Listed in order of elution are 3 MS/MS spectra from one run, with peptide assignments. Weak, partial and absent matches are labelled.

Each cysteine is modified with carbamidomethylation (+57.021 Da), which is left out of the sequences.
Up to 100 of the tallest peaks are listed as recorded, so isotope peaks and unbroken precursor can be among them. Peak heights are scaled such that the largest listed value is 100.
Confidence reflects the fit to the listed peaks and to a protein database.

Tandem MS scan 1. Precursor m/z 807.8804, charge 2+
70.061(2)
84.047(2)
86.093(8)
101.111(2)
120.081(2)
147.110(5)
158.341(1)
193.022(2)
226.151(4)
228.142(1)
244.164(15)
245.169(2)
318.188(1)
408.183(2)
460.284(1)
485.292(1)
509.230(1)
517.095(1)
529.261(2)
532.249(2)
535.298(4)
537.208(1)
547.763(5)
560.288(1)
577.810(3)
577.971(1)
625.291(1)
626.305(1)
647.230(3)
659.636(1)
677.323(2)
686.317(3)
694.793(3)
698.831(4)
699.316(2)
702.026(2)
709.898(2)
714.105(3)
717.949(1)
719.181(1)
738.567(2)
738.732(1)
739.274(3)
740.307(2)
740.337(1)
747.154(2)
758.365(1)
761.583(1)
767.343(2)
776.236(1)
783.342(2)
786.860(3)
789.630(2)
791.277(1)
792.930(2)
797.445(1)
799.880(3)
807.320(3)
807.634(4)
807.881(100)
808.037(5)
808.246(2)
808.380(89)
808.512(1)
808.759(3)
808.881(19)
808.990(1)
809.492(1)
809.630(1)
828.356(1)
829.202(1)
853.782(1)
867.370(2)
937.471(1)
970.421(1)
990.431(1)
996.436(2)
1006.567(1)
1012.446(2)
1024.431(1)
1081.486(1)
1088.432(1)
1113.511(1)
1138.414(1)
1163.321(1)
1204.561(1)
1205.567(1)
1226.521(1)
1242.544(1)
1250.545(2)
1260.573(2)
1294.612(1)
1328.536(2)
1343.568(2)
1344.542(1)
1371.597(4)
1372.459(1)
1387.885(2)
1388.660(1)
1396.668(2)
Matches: no confident match

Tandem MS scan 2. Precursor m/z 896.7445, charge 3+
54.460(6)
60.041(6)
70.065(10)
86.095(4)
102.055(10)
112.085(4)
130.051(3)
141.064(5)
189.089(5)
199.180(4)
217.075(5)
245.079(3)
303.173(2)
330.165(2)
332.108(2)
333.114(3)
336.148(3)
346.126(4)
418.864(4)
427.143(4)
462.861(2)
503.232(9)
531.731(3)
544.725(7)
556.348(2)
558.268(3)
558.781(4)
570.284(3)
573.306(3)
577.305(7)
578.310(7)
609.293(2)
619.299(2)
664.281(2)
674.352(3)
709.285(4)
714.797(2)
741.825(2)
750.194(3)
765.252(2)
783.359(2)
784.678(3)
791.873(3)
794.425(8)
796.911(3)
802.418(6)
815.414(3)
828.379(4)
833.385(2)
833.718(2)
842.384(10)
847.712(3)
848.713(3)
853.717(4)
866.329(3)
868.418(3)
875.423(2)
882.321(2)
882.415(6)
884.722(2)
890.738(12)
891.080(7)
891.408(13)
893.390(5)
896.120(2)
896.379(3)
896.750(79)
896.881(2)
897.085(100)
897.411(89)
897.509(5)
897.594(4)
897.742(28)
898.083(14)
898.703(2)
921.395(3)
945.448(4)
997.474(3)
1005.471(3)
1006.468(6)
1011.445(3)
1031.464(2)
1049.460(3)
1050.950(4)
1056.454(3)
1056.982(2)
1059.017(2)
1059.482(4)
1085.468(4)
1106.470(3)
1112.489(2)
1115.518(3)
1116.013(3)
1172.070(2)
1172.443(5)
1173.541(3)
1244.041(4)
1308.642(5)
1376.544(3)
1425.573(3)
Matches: no reliable match

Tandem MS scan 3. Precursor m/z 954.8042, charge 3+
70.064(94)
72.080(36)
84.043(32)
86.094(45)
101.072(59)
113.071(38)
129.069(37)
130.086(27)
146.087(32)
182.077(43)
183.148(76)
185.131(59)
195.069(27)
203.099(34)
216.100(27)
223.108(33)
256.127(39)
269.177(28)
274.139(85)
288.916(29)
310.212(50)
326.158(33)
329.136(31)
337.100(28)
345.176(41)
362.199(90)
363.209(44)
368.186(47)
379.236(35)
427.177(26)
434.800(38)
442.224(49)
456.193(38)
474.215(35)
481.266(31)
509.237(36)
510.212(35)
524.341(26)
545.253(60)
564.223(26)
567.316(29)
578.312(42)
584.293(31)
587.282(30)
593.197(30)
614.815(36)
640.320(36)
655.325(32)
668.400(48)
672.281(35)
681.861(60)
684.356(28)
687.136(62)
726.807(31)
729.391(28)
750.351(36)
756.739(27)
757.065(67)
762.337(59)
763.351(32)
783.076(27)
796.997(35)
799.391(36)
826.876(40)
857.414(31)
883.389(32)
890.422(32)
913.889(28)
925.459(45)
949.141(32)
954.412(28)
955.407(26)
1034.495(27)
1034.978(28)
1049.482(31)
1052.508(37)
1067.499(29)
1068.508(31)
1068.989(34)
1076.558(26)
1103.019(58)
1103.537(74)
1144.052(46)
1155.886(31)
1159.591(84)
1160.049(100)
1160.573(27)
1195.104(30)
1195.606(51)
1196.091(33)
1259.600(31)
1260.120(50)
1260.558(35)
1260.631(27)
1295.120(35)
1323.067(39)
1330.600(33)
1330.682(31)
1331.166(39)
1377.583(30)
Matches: unidentified

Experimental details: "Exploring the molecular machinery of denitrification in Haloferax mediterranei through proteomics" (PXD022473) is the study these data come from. Sampled organism(s): Haloferax mediterranei ATCC 33500. Sample details: strain: R-4 (ATCC 33500); material: membrane fraction (detergent micelles); genotype: wild type; treatment: anaerobic with 50 mM nitrate (denitrifying); time: 6 days anaerobic incubation; medium: 20% salt water with 0.5% yeast extract; extract: Triton X-100 solubilised membrane proteins; method: reversed-phase peptide LC, positive ESI QTOF, Auto MS/MS. Digestion enzyme: trypsin. How were the ions fragmented? By CID.